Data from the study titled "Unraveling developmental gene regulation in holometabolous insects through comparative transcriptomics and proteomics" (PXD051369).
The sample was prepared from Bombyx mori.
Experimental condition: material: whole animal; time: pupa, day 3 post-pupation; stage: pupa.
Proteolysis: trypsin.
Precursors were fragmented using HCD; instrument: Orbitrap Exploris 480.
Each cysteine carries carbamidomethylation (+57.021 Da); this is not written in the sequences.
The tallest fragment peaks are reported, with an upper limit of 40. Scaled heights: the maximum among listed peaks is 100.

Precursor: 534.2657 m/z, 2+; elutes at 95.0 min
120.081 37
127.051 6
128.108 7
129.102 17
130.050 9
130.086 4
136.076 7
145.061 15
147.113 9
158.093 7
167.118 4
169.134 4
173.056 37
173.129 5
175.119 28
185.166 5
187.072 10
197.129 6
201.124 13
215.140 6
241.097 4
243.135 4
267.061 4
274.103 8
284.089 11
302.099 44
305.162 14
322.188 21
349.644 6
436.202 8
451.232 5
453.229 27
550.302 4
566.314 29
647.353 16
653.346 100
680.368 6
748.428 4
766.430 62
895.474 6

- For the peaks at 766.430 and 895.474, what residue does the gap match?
  The distance between the peaks is 129.044, which fits the residue mass of glutamate (E), 129.043.

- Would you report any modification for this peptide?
  None to report.

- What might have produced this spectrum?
  DGELSLMFR
Confidence: 99%

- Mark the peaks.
  y1 175.119, y2 322.188, y3 453.229, y4 566.314, y5 653.346, y6 766.430, y7 895.474, b2 173.056, b3 302.099, y1-NH3 158.093, y2-NH3 305.162, y3-NH3 436.202, b3-H2O 284.089, a2 145.061, a3 274.103, int. LS-CO 173.129, int. GE 187.072, int. LS 201.124, int. EL-CO 215.140, int. EL 243.135, F immonium 120.081

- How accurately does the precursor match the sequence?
  The error is +4.8 ppm, given a calculated m/z of 534.2631.

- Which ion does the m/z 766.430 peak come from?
  The ion y6 accounts for m/z 766.430: the last 6 residues (LSLMFR), charge 1+.

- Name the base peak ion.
  That peak, m/z 653.346, is y5: the last 5 residues (SLMFR), charge 1+.